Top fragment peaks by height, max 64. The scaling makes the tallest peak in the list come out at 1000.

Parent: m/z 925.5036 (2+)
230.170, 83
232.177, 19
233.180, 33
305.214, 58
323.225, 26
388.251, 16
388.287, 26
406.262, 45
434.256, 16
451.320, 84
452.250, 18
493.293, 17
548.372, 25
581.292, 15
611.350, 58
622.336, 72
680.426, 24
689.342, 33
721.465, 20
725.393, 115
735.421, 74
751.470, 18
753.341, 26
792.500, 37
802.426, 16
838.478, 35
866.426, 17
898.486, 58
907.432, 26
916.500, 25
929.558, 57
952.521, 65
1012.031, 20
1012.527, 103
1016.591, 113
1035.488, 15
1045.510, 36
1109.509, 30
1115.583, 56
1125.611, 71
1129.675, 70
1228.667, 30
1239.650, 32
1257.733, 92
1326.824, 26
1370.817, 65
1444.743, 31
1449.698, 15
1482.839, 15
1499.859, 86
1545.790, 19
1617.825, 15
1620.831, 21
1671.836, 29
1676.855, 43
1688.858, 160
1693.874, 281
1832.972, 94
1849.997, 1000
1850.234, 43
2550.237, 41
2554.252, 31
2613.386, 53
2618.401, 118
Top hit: [+304.2071]-TSELYNINC[+57.0215]K[+304.2071] (confidence 0.99)
Calculated monoisotopic mass: 1848.9901 Da
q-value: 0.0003
Order not fixed by the main ion series: none
Labelled peaks: 451.320 = y1, 611.350 = y2, 725.393 = y3, 838.478 = y4, 952.521 = y5, 1115.583 = y6, 1228.667 = y7, 1444.743 = y9, 406.262 = b1, 493.293 = b2, 622.336 = b3, 735.421 = b4, 898.486 = b5, 1012.527 = b6, 1125.611 = b7, 1239.650 = b8, 916.500 = prec-18^2, 1849.997 = prec, 305.214 = tag ion

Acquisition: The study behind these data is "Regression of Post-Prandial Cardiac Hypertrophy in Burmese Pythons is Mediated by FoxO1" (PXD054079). The origin of the sample is Python bivittatus. Conditions of this sample: material: heart ventricle tissue; mixed: pooled feeding timepoints (TMT multiplex). Enzyme used for proteolysis: trypsin. The mass spectrometer was Q Exactive HF-X. Multiply charged fragments may be listed at their singly charged m/z, since the data were charge-deconvoluted.